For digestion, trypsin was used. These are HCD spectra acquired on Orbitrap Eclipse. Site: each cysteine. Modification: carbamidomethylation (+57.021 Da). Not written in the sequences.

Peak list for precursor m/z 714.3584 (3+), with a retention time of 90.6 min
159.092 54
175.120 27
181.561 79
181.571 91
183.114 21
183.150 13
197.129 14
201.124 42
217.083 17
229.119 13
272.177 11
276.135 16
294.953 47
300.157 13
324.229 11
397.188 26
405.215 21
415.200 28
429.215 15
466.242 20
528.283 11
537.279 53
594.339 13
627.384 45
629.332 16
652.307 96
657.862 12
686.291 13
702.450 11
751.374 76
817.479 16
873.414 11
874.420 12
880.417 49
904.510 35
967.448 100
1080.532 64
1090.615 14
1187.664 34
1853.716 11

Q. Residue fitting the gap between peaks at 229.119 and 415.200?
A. Observed 186.081, residue mass 186.079, matched to tryptophan (W).

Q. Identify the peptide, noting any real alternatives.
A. EVWLESFK[Acetyl]LSEVDASGFR [firm, 99%]

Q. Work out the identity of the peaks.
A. 175.12 y1; 466.24 y4; 537.28 y5; 652.31 y6; 751.37 y7; 880.42 y8; 967.45 y9; 1080.53 y10; 229.12 b2; 415.20 b3; 528.28 b4; 397.19 b3-H2O; 873.41 b7-H2O; 201.12 a2; 217.08 int(ES); 405.22 int(SFK[Acetyl]); 429.22 int(WLE); 159.09 imm. W; 874.42 b7-H2O iso1

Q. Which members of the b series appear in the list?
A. b2, b3 and b4.

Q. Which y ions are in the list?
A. y1, y4, y5, y6, y7, y8, y9 and y10.